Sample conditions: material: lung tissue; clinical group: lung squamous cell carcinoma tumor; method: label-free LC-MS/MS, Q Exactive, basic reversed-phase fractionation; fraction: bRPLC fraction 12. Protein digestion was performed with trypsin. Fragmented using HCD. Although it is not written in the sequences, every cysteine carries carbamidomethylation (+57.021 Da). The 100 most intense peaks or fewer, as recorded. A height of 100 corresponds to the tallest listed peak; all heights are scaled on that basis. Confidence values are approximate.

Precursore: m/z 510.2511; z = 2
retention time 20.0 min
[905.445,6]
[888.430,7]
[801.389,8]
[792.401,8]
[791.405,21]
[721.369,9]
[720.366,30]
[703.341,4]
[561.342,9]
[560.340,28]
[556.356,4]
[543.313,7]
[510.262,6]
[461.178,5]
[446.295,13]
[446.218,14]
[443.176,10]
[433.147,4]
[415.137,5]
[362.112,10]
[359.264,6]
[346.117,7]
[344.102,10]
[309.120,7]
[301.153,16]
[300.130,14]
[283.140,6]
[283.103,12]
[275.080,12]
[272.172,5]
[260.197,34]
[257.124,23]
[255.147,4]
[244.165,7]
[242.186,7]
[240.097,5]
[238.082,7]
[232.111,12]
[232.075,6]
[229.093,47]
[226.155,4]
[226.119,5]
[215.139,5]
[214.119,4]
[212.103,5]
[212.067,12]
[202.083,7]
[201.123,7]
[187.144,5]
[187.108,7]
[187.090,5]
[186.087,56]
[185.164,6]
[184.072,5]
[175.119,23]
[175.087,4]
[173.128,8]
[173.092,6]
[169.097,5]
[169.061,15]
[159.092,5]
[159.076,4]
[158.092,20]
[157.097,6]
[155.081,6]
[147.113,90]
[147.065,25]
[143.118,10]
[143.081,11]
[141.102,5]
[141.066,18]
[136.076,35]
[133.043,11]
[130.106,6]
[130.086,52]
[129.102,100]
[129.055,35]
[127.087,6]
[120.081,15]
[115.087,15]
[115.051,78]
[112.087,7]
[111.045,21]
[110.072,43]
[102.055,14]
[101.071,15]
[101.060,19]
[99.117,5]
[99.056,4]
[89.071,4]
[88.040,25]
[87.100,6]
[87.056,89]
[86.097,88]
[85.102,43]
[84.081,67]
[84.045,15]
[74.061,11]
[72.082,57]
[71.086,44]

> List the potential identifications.
[Carbamyl]-ANACNSVIK
Posterior probability: 99%

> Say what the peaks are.
72.082 → immonium V
84.081 → immonium K-17
86.097 → immonium L/I
87.056 → a1
87.100 → immonium L/I 13C
115.051 → b1
129.102 → y1-18
130.086 → y1-17
130.106 → y1-18 13C
133.043 → immonium C(cam)
147.113 → y1
158.092 → int. NA-28
169.097 → int. SV-18
184.072 → int. NS-18
186.087 → int. NA
187.090 → int. NA 13C
187.108 → int. SV
202.083 → int. NS
212.067 → b2-17
215.139 → y4-17(2+)
229.093 → b2
232.075 → int. AC
242.186 → y2-18
260.197 → y2
275.080 → int. CN
283.103 → b3-17
283.140 → int. NSV-18
300.130 → b3
301.153 → int. NSV
344.102 → int. CNS-18
346.117 → int. NAC
359.264 → y3
362.112 → int. CNS
433.147 → int. ACNS
446.295 → y4
461.178 → int. CNSV
543.313 → y5-17
560.340 → y5
561.342 → y5 13C
703.341 → y6-17
720.366 → y6
721.369 → y6 13C
791.405 → y7
792.401 → y7 13C
888.430 → y8-17
905.445 → y8

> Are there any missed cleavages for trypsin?
There are none.

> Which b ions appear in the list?
b1, b2 and b3.

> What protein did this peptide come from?
Sarcoplasmic/endoplasmic reticulum calcium ATPase 2 (ATP2A2, P16615), residues 468 to 476.